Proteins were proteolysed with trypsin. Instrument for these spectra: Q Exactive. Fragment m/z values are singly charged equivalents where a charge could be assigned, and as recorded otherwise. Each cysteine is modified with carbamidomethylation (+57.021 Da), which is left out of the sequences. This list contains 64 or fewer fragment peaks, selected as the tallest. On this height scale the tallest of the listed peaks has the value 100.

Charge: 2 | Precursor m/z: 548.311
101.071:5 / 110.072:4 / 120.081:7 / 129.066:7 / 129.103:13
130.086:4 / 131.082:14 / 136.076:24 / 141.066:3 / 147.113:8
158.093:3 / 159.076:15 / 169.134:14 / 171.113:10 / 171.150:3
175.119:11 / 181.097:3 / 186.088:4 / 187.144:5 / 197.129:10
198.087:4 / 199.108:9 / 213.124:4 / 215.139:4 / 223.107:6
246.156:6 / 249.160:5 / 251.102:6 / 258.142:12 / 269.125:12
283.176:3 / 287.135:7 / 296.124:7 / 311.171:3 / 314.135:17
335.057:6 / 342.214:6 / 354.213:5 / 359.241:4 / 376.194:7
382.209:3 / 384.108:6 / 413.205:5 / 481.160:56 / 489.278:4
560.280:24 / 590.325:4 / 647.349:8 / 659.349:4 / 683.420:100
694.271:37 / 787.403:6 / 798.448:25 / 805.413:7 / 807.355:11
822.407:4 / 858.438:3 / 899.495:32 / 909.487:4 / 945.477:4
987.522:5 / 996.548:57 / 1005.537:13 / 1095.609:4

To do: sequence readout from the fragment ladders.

Charge 2+ and m/z 548.311 put the neutral mass of the precursor at 1094.607 Da.

y series (read from the C-terminus; start 19.018, water plus a proton):
y1 175.119: +156.101 = R
y2 246.156: +71.037 = A
y3 359.241: +113.085 = L/I
y ion 683.420: +324.179 = an unassigned stretch
y ion 798.448: +115.028 = D
y ion 899.495: +101.047 = T
y ion 996.548: +97.053 = P
How far from the last y ion to MH+? 99.07 = V

b ions, from the N-terminus, starting at a proton (1.007):
b2 197.129: +196.122 = perhaps P + V (order unknown)
b4 413.205: +216.076 = perhaps D + T, or E + S (order unknown)

That gives VPTD<gap 324.179>LAR; these steps do not settle the rest. Each L may be isoleucine.

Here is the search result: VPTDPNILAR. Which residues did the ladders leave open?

324.179 = PNI (calculated 324.180)
Total: 1094.608 Da calculated, 1094.607 Da from the precursor.

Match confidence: very high
Labelled peaks: 175.119 y(1), 246.156 y(2), 359.241 y(3), 683.420 y(6), 342.214 y(6) 2+, 798.448 y(7), 899.495 y(8), 996.548 y(9), 197.129 b(2), 413.205 b(4), 158.093 y(1)-NH3, 169.134 a(2), 1095.609 parent, 296.124 internal-PTD-H2O, 314.135 internal-PTD